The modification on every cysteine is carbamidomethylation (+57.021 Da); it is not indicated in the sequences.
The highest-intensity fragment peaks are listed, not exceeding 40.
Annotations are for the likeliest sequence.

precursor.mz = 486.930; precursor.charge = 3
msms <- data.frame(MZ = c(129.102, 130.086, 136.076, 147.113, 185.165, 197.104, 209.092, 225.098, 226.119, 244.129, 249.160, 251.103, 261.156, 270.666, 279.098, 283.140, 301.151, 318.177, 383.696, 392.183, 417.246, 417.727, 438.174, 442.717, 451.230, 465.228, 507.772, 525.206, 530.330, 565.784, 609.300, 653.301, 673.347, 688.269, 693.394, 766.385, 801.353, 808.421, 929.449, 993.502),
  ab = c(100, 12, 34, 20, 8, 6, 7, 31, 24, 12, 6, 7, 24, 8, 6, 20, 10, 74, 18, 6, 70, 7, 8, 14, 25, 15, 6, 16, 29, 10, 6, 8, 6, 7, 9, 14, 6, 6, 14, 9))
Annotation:
mz,ion
147.113,y1
261.156,y2
318.177,y3
417.246,y4
530.330,y5
693.394,y6
808.421,y7
993.502,y9
565.784,y10^2
609.300,y11^2
673.347,y12^2
766.385,b7
383.696,b7^2
929.449,b8
465.228,b8^2
129.102,y1-18
130.086,y1-17
244.129,y2-17
301.151,y3-17
197.104,int SH-28
225.098,int SH
251.103,int DY-28
279.098,int DY
392.183,int DYL
438.174,int HGQD
136.076,imm. Y
Ranking:
  LKSHGQDYLVGNK [0.99]
PTMs: none; Calculated monoisotopic mass: 1457.7627 Da; Precursor neutral mass: 1457.768 Da; Residues whose order the peaks leave open: G5-Q6

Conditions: Organism: Homo sapiens. The sample: clinical group: histologically normal; time: fetal; material: liver; extract: basic reversed-phase peptide fractionation; method: basic reversed-phase fractionation, LTQ Orbitrap Elite; fraction: 23. Fragmentation technique: HCD.